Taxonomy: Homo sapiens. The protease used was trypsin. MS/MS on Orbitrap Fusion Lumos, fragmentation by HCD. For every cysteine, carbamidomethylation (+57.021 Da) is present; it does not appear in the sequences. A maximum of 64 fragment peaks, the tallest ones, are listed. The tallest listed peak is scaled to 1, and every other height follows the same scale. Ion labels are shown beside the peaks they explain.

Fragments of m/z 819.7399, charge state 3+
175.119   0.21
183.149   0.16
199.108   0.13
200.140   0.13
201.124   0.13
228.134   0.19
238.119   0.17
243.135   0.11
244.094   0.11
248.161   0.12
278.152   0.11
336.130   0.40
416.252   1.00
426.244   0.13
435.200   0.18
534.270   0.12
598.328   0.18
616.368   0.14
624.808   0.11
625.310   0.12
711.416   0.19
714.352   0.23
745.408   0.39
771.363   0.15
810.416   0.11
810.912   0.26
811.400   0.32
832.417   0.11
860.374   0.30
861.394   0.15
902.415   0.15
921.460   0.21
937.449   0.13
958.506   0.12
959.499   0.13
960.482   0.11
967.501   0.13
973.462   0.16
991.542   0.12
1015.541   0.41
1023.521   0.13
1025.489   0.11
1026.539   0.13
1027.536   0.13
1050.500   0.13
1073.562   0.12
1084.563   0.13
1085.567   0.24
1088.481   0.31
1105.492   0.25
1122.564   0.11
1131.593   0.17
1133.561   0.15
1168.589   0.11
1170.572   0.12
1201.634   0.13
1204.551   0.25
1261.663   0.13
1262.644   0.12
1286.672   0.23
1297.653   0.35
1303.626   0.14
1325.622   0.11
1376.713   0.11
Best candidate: no peptide assigned